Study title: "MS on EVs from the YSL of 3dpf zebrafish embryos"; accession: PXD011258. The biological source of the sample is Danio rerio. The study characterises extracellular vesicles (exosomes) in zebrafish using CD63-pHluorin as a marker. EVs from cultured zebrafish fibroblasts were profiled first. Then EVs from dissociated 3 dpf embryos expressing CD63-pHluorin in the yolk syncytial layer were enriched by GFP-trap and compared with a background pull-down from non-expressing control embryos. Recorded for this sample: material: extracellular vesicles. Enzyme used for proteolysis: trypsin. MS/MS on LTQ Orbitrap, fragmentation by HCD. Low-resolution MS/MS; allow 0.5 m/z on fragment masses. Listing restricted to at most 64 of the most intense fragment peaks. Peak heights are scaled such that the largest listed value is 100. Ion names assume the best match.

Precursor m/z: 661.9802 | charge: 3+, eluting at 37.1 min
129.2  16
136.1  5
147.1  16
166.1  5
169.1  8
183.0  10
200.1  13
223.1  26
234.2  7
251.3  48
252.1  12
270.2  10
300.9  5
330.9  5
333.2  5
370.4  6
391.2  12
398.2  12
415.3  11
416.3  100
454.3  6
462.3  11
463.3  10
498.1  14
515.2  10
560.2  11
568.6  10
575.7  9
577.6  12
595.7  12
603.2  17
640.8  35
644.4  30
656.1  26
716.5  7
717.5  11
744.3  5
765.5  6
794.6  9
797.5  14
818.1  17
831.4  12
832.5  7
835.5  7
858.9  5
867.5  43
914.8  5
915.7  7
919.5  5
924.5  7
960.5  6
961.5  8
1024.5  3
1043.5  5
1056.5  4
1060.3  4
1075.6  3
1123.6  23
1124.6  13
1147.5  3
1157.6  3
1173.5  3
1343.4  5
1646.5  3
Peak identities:
mz,ion
147.1,y1
391.2,y3
462.3,y4
577.6,y5
415.3,y7++
1075.6,y9
595.7,y10++
818.1,y14++
867.5,y15++
251.3,b2
794.6,b7
1056.5,b9
797.5,b14++
919.5,b16++
129.2,y1-H2O
560.2,y5-NH3
1173.5,y10-NH3
765.5,y13-H2O++
223.1,a2
656.1,p-H2O+++
Rank 1: HLVSN(+0.98)NKDM(+15.99)VHDDAPFK, low; HLVSNN(+0.98)KDM(+15.99)VHDDAPFK, low